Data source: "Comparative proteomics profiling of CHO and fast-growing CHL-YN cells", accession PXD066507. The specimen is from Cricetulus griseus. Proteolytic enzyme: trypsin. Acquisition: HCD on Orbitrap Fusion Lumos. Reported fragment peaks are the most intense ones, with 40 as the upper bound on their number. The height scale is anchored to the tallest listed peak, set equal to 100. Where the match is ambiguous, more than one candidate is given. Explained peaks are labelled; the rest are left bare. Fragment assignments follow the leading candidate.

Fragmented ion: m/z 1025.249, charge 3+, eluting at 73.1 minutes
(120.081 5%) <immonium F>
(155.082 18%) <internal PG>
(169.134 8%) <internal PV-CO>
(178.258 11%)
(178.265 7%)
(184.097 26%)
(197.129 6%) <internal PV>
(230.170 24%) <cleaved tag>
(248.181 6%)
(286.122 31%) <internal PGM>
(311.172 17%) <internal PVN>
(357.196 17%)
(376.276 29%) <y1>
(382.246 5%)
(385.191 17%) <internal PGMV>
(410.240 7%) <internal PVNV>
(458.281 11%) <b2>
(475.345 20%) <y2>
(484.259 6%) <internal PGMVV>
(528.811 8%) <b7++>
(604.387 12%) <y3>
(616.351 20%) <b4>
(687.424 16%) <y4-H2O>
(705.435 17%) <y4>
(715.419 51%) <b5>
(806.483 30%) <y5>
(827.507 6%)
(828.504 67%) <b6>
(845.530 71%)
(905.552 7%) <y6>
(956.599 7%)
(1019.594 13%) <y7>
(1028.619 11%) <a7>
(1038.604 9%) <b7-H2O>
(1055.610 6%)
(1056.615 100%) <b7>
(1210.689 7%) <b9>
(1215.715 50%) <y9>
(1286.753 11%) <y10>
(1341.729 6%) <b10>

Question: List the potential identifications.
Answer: (+229.16)-VETGVLK(+100.02)PGMVVTFAPVNVTTEVK(+229.16)
Est. probability: 90%

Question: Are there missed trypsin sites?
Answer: No missed sites.